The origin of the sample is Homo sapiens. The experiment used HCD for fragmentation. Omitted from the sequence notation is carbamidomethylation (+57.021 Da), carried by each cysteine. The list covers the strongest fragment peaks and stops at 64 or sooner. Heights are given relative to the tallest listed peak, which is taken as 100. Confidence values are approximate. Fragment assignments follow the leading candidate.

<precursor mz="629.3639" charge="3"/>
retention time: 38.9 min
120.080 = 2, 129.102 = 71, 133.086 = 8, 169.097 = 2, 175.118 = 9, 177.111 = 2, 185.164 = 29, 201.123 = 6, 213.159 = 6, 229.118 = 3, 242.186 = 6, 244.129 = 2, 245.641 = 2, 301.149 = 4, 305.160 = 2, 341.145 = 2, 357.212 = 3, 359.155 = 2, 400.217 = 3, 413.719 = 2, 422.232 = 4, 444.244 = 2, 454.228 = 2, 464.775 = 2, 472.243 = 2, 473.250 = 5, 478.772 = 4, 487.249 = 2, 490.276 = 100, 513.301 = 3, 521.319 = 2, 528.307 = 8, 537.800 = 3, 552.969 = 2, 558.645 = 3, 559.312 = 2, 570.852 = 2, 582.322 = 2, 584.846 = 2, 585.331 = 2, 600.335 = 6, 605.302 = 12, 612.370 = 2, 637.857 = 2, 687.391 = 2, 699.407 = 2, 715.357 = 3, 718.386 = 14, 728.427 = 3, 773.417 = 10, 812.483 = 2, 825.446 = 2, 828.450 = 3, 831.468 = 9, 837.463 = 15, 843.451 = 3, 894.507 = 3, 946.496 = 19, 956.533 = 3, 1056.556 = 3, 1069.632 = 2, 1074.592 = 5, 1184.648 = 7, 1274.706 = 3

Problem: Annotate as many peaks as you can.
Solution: 120.080 [imm(F)] | 169.097 [internal PA] | 175.118 [y1+] | 185.164 [a2+] | 201.123 [internal SL] | 213.159 [b2+] | 229.118 [internal DI] | 242.186 [internal LK] | 244.129 [internal KD] | 245.641 [y4++] | 301.149 [internal KGD] | 305.160 [y2-NH3+] | 357.212 [internal LKD] | 359.155 [internal GDVS] | 400.217 [internal KGDV] | 444.244 [internal SLKD] | 473.250 [y4-NH3+] | 490.276 [y4+] | 513.301 [b5+] | 528.307 [b10++] | 537.800 [y9++] | 558.645 [y15+++] | 584.846 [b11++] | 585.331 [y10-H2O++] | 605.302 [y5+] | 612.370 [b6+] | 637.857 [y11++] | 687.391 [y12++] | 699.407 [b7+] | 718.386 [y6+] | 773.417 [y14++] | 812.483 [b8+] | 828.450 [y15-H2O++] | 831.468 [y7+] | 837.463 [y15++] | 946.496 [y8+] | 1074.592 [y9+] | 1274.706 [y11+]

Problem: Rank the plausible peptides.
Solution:
1. VLKGDVSLKDIIDPAFR (99%)